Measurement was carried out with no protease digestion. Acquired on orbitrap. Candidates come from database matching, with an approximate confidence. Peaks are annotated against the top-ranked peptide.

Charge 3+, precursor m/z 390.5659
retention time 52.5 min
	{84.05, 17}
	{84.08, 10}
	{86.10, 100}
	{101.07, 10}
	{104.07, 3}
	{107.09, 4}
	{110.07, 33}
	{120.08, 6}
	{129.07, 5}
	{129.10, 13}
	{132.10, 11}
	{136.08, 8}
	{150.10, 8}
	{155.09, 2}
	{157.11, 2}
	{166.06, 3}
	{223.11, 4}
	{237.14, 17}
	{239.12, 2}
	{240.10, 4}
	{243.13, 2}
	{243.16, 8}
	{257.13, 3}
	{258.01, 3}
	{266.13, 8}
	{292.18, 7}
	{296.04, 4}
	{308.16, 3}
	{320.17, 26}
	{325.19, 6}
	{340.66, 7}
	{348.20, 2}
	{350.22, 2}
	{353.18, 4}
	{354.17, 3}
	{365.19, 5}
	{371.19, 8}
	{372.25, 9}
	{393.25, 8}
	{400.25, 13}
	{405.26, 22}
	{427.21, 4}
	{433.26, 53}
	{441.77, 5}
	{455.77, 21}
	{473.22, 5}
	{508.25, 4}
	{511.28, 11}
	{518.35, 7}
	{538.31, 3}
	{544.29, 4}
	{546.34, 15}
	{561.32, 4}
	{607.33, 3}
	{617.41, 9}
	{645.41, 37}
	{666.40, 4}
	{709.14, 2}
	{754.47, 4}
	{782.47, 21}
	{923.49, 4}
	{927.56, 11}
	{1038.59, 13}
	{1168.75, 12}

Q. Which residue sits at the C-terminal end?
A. The residue is leucine or isoleucine (L/I).

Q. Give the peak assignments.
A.
- y1, 132.10
- b2, 320.17
- b3, 433.26
- b4, 546.34
- b5, 645.41
- b6, 782.47
- b7 2+, 455.77
- b8, 1038.59
- y2-NH3, 243.13
- y3-NH3, 371.19
- y4-NH3, 508.25
- y5-NH3, 607.33
- b8-NH3 2+, 511.28
- a2, 292.18
- a3, 405.26
- a4, 518.35
- a5, 617.41
- a6, 754.47
- VH internal, 237.14
- QQ internal, 257.13
- HQ internal, 266.13
- IVH internal, 350.22
- VHQ internal, 365.19
- immonium Q-NH3, 84.05
- immonium L/I, 86.10
- immonium Q, 101.07
- immonium H, 110.07
- immonium Y, 136.08

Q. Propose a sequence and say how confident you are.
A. RYLIVHQQI
P(correct): 0.99

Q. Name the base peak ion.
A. m/z 86.10 is immonium L/I: the immonium ion of leucine or isoleucine.

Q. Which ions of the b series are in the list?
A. b2, b3, b4, b5, b6, b7 and b8.

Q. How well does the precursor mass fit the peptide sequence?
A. The expected m/z is 390.5645, making the error +3.6 ppm.